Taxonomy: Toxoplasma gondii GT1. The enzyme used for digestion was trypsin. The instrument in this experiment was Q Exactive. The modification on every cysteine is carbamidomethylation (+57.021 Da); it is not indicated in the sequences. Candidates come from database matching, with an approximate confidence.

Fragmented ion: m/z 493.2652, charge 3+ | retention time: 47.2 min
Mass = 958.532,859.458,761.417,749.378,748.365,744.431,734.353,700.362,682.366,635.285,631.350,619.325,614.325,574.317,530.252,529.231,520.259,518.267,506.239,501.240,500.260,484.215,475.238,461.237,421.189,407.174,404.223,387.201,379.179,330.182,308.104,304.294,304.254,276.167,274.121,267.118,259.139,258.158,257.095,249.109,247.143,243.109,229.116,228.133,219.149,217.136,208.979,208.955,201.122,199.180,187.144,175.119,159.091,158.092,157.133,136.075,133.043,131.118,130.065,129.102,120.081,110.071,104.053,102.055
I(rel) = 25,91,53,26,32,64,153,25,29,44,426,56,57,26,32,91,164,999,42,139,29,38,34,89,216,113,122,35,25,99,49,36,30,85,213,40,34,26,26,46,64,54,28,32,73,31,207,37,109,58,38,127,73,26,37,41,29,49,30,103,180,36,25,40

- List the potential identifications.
  LCFVVDIINQTR (confidence 99%)

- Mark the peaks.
  imm(F) at 120.081 | imm(C(cam)) at 133.043 | y1-NH3 at 158.092 | y1 at 175.119 | internal DI-CO at 201.122 | internal FV-CO at 219.149 | internal IN at 228.133 | internal DI at 229.116 | internal NQ at 243.109 | internal FV at 247.143 | y2-H2O at 258.158 | y2-NH3 at 259.139 | b2 at 274.121 | y2 at 276.167 | internal CF at 308.104 | y3-NH3 at 387.201 | y3 at 404.223 | internal CFV at 407.174 | b3 at 421.189 | internal FVVD at 461.237 | y4-H2O at 500.260 | y4-NH3 at 501.240 | internal CFVV at 506.239 | y4 at 518.267 | b4 at 520.259 | y5-NH3 at 614.325 | b5 at 619.325 | y5 at 631.350 | b6 at 734.353 | y6 at 744.431 | y7 at 859.458 | y8 at 958.532

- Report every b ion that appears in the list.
  b2, b3, b4, b5 and b6.

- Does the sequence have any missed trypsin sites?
  No, none.

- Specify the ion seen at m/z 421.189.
  At m/z 421.189 the ion is b3, which denotes the first 3 residues (LCF), charge 1+.

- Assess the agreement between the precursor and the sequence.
  The calculated m/z is 493.2659, so the error is -1.4 ppm.